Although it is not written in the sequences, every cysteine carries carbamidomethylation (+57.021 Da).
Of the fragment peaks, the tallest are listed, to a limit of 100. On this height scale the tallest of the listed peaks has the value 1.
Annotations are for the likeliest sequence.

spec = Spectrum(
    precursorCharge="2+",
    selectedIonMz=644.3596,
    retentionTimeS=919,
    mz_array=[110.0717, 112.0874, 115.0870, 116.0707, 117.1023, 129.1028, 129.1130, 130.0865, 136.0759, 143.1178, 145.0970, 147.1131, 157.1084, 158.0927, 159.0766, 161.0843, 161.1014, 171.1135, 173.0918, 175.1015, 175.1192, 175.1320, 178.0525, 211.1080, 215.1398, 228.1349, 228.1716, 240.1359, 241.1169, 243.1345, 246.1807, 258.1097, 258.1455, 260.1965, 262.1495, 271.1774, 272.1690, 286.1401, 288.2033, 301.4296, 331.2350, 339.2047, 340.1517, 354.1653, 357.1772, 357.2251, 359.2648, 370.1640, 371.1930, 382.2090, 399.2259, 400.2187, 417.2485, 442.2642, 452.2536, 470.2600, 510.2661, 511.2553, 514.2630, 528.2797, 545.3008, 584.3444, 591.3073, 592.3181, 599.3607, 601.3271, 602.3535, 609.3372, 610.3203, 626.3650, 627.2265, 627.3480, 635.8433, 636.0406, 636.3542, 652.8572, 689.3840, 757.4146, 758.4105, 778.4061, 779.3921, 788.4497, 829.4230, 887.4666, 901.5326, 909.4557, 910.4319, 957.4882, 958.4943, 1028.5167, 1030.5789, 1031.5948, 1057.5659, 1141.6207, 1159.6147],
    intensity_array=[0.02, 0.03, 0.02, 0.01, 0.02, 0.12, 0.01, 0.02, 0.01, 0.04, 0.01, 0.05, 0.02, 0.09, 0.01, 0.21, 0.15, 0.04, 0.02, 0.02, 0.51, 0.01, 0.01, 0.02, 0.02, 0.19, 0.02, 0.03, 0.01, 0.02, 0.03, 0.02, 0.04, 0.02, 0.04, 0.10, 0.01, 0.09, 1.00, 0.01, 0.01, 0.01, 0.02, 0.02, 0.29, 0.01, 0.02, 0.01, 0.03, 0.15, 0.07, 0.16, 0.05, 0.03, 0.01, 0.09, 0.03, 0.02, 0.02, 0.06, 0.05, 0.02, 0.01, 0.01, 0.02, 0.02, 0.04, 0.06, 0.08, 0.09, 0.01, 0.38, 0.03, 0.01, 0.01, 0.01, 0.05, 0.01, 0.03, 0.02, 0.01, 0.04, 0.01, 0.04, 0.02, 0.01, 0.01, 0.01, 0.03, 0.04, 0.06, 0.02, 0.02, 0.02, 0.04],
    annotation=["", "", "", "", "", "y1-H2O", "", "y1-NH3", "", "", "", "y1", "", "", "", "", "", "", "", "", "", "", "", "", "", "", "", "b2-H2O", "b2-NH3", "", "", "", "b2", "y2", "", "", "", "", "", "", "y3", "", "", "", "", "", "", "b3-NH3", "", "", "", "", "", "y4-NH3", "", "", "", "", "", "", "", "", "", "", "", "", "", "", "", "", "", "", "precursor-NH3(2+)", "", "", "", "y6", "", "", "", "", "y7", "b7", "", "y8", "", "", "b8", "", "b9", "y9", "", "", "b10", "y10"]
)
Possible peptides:
1) KEELVTEQAIK, favoured, 75%
2) KEELVTEQALK, outside chance, 15%

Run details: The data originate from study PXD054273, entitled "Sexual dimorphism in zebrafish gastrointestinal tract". Sample species: Danio rerio. Sample details: material: gastrointestinal tract. Enzyme used for proteolysis: trypsin. These are HCD spectra acquired on Q Exactive HF.